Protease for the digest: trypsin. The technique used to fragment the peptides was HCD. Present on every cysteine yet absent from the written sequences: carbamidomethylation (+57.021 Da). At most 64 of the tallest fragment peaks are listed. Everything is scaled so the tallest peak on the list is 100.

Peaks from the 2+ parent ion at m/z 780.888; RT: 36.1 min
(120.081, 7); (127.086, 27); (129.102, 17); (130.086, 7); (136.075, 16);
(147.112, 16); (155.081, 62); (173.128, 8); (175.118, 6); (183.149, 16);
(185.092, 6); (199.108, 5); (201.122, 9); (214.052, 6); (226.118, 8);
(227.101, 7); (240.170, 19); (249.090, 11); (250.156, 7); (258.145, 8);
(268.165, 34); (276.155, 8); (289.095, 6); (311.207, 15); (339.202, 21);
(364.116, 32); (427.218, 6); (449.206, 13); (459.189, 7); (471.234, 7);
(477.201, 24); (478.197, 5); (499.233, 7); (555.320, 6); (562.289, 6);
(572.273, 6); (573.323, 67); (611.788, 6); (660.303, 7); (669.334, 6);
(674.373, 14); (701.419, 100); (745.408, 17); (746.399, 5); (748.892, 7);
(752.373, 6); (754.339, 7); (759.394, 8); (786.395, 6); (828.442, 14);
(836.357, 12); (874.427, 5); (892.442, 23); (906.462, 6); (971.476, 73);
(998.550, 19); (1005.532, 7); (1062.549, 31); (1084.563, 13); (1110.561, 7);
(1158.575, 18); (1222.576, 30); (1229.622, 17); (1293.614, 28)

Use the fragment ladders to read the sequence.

The 2+ precursor ion, m/z 780.888, has neutral mass 1559.761 Da.

y ladder (C-terminus first), start = water + proton (19.018):
y1 147.112: +128.094 = K
y2 276.155: +129.043 = E
y(n) 573.323: +297.168 = a gap (residues unknown)
y(n) 674.373: +101.050 = T
y(n) 745.408: +71.035 = A
y(n) 892.442: +147.034 = M(+15.99)
y(n) 1005.532: +113.090 = L/I
y(n) 1062.549: +57.017 = G
y(n) 1222.576: +160.027 = C(+57.02)
y(n) 1293.614: +71.038 = A
From the final y ion to the whole peptide (MH+): 267.15 = a gap (residues unknown)

In the b series, reading runs from the N-terminus and begins at a proton (1.007):
b2 155.081: +154.074 = a mass that would fit G + P
b3 268.165: +113.084 = L/I
b4 339.202: +71.037 = A
b5 499.233: +160.031 = C(+57.02)
b7 669.334: +170.101 = a mass that would fit A + V, or G + L/I

Putting the steps together: <154.074>LACGLM[Oxidation]AT<297.168>EK. This is not a full sequence. Read L as L or I.

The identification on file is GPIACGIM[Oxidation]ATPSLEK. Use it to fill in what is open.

154.074: GP, 154.074 by calculation
297.168: PSL, 297.169 by calculation
The peptide's calculated mass is 1559.769 Da.

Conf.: probable, 90%
Fragment annotation: 573.323 = y5; 155.081 = b2; 268.165 = b3; 1062.549 = y10; 1222.576 = y11; 1293.614 = y12; 127.086 = a2; 892.442 = y8; 339.202 = b4; 240.170 = a3; 998.550 = y10-CH4SO; 1158.575 = y11-CH4SO; 745.408 = y7; 129.102 = y1-H2O; 1229.622 = y12-CH4SO; 147.112 = y1; 311.207 = a4; 828.442 = y8-CH4SO; 674.373 = y6; 201.122 = internal SL; 276.155 = y2; 173.128 = internal SL-CO; 258.145 = y2-H2O; 250.156 = b3-H2O; 1005.532 = y9; 748.892 = precursor-CH4SO²⁺; 471.234 = a5; 499.233 = b5; 130.086 = y1-NH3; 669.334 = b7; 427.218 = internal PSLE; 752.373 = y14²⁺; 289.095 = internal ACG; 185.092 = internal PS; 611.788 = y11²⁺; 874.427 = y8-H2O; 199.108 = internal TP